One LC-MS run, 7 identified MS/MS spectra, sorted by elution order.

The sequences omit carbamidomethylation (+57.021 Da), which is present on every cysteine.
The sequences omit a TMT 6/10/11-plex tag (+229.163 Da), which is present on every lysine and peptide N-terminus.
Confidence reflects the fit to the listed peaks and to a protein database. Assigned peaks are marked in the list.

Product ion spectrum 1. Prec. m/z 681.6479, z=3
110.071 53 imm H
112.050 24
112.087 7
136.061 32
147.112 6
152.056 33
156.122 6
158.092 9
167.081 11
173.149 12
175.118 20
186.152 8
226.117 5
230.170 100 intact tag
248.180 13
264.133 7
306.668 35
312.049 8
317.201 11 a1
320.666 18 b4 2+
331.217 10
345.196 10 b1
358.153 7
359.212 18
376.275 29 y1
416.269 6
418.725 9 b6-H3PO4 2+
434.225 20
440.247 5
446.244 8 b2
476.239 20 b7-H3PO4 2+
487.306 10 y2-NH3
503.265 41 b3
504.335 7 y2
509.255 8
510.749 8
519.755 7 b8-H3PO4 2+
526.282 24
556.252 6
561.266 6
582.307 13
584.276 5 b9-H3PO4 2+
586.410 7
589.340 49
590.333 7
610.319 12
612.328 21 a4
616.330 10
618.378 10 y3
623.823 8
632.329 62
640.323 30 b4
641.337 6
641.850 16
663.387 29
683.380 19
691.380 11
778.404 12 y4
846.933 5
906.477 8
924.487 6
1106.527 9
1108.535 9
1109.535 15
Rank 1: DTGHLT[Phospho]DSECNQK
Confidence: 0.99
Explained intensity: 38% | Measured neutral mass: 2041.922 Da

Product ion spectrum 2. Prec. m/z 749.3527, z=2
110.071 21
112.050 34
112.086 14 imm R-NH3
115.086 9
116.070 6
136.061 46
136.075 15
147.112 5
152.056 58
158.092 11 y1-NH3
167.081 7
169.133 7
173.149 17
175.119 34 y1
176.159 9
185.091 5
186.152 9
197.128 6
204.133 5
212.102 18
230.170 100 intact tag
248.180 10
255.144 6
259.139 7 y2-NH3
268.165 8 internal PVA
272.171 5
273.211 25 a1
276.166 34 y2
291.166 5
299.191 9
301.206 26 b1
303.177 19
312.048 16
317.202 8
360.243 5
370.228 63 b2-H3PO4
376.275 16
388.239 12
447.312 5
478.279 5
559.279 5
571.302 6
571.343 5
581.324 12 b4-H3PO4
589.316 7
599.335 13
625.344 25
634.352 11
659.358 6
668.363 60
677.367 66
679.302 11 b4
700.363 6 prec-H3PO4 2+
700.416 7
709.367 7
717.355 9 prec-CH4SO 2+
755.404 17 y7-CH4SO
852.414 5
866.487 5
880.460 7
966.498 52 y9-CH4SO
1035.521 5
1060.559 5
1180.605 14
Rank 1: AS[Phospho]PNPVAM[Oxidation]ETR
Confidence: 0.98
Explained intensity: 40% | Measured neutral mass: 1496.691 Da

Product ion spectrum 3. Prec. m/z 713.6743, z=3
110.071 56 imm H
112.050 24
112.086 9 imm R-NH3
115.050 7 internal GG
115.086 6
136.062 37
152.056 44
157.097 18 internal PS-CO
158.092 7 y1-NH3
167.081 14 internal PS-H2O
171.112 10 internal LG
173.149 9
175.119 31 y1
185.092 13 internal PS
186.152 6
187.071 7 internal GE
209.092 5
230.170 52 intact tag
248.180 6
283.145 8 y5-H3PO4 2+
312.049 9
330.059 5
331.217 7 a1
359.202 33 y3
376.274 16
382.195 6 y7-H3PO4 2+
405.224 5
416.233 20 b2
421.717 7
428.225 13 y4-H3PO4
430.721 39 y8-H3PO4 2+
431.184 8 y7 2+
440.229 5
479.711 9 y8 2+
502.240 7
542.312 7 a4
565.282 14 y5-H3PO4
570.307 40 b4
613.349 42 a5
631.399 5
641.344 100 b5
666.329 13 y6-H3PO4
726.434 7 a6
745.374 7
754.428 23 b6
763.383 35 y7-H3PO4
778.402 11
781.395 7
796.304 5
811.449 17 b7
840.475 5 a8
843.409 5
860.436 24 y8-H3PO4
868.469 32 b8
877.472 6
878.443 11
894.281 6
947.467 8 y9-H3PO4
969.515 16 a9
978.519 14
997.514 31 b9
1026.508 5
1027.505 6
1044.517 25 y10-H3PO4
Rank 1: EGPGALGGEPSPPTHS[Phospho]PSR
Confidence: 0.98
Explained intensity: 74% | Measured neutral mass: 2138.001 Da

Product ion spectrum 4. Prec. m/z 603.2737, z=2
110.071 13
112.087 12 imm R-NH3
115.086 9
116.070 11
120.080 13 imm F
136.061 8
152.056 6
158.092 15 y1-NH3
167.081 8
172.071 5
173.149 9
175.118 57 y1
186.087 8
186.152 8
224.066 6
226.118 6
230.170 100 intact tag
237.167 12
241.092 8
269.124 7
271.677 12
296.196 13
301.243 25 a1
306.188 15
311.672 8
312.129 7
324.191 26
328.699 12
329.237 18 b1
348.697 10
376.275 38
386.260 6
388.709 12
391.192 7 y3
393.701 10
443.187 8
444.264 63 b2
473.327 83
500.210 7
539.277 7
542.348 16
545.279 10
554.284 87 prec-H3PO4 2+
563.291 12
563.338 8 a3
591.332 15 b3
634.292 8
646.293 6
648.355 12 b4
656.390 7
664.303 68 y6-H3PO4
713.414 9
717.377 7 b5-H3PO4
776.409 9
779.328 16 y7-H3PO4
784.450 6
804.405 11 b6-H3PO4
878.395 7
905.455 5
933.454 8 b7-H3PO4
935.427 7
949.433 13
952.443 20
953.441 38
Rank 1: VDFGS[Phospho]SER
Confidence: 0.95
Explained intensity: 49% | Measured neutral mass: 1204.533 Da

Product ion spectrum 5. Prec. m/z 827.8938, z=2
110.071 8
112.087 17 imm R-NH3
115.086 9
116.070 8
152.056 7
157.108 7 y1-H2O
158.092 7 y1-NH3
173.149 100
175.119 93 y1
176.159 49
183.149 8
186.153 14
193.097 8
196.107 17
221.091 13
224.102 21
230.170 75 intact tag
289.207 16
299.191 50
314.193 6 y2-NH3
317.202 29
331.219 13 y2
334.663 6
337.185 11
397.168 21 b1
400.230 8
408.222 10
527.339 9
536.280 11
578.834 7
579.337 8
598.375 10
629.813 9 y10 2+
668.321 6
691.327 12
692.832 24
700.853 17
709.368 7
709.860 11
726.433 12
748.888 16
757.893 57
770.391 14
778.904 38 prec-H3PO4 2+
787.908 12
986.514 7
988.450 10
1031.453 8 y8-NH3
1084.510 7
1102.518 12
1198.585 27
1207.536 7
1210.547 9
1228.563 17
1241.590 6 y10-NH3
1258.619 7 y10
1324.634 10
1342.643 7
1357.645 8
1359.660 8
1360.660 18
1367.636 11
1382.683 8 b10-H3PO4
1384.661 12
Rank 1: S[Phospho]PLAQMEEERR
Confidence: 0.90
Explained intensity: 28% | Measured neutral mass: 1653.773 Da

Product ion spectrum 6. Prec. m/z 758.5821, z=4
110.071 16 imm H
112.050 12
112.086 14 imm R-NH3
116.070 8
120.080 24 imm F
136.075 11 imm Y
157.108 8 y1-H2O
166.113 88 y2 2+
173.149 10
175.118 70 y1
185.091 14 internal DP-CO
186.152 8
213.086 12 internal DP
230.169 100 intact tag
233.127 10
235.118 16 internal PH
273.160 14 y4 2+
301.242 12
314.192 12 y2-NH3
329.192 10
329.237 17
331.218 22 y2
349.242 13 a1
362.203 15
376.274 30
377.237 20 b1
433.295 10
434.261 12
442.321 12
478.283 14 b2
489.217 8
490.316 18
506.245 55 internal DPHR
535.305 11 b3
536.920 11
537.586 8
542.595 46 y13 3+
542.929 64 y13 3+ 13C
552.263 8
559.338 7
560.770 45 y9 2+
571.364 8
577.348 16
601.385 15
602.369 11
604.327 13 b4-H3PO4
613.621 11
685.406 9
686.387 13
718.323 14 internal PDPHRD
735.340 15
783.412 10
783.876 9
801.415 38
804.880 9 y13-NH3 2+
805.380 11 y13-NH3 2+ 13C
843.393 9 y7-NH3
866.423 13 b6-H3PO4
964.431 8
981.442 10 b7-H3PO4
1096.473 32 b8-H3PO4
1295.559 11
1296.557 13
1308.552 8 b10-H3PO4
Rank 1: FTGS[Phospho]FDDDPDPHRDPYGEEVDRR
Confidence: 0.99
Explained intensity: 66% | Measured neutral mass: 3030.299 Da

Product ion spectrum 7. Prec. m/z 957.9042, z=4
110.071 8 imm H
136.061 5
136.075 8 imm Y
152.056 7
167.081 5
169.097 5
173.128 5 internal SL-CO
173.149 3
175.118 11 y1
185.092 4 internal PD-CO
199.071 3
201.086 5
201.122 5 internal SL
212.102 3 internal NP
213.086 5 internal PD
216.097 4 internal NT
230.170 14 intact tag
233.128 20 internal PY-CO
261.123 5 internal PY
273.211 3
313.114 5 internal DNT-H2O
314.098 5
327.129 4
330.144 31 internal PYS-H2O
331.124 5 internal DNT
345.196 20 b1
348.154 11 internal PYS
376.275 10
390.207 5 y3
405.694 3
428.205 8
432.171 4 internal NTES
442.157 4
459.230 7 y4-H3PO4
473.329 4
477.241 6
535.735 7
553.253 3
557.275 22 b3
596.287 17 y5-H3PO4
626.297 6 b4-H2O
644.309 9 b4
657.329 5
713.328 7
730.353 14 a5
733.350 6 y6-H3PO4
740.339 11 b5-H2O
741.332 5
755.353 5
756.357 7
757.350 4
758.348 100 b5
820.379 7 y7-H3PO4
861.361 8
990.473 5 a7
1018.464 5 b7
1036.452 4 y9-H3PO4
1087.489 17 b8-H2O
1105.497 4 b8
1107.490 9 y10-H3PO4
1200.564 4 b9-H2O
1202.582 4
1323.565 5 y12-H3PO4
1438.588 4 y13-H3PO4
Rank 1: DPDSNPYSLLDNTESDQTADTDASESHHS[Phospho]TNR
Confidence: 0.90
Explained intensity: 76% | Measured neutral mass: 3827.588 Da

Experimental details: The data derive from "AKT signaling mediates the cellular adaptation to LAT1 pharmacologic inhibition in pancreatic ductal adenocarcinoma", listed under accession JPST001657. Sample organism: Homo sapiens. Enzymatic digestion was performed using trypsin. Spectra from Q Exactive.